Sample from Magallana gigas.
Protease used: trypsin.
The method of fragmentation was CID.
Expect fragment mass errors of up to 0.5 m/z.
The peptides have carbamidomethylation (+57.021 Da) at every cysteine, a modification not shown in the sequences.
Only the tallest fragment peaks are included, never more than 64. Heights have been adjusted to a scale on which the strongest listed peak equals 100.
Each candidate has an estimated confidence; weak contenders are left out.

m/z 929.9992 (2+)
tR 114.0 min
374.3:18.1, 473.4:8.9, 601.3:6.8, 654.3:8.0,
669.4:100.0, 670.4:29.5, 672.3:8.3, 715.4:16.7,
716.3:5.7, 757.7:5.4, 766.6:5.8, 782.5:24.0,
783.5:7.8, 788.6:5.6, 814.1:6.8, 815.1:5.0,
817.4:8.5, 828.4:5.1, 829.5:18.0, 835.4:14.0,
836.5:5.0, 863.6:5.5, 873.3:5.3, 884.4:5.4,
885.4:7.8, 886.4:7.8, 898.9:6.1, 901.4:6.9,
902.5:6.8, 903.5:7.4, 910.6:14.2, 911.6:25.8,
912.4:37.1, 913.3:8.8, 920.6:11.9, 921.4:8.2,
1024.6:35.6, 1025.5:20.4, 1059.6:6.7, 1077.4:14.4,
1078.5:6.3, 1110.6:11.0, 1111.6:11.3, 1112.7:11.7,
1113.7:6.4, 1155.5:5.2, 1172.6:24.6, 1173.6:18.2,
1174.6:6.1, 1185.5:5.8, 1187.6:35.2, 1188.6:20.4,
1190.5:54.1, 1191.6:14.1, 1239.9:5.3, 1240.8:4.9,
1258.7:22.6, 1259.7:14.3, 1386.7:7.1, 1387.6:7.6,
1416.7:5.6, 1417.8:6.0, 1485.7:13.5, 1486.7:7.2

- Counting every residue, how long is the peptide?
  17 amino acid residues.

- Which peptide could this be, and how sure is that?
  LDVDGTAYNQLPVVNIK
Match probability: 99%

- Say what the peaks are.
  y6 669.4, b11 1190.5, y9 1024.6, y10 1187.6, y6 M+1 670.4, b11-H2O 1172.6, y7 782.5, y11 1258.7, y9 M+1 1025.5, y10 M+1 1188.6, b11-H2O M+1 1173.6, y3 374.3, b10 1077.4, y11 M+1 1259.7, y8 910.6, b11 M+1 1191.6, b8 835.4, b14 1485.7, y4 473.4, b8-H2O 817.4, b7 672.3, b7-H2O 654.3, y7 M+1 783.5, b13 M+1 1387.6, b14 M+1 1486.7, b13 1386.7, b6 601.3, b10-H2O 1059.6, b10 M+1 1078.5, y13 M+1 1417.8, y14++ 766.6, y13 1416.7, b8 M+1 836.5

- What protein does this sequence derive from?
  28S ribosomal protein S11, mitochondrial (A0A8W8HLG9), residues 64 to 80 (shared; other genes: 1).